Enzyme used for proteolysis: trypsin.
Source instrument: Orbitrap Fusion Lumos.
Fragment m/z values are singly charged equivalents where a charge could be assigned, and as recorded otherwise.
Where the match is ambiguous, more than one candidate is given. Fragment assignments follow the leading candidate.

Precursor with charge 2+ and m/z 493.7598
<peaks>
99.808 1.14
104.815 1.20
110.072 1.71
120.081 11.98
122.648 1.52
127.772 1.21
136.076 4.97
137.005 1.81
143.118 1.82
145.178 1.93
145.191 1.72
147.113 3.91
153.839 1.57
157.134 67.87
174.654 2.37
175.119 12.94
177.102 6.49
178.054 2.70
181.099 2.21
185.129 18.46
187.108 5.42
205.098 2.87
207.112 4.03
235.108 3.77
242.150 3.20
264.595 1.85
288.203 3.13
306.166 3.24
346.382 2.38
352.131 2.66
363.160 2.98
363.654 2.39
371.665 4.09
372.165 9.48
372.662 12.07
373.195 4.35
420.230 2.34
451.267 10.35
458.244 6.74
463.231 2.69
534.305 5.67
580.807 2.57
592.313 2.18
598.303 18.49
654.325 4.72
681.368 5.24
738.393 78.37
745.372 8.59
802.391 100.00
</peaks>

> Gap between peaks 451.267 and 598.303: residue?
Observed difference: 147.036. Matching residue: methionine (M) with oxidation. Residue mass: 147.035.

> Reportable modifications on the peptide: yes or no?
Yes, namely oxidation on M5.

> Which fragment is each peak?
imm. F 120.081, imm. Y 136.076, a2 157.134, y1 175.119, int. GF-28 177.102, b2 185.129, int. GF 205.098, b3 242.150, y2 288.203, int. GFM[+15.9949] 352.131, y3 451.267, y7^2+ 458.244, y4-64 534.305, y4 598.303, y5-64 681.368, y6-64 738.393, y5 745.372, y6 802.391

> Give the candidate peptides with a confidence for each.
ALGFM[+15.9949]YIR
Assignment confidence: 0.99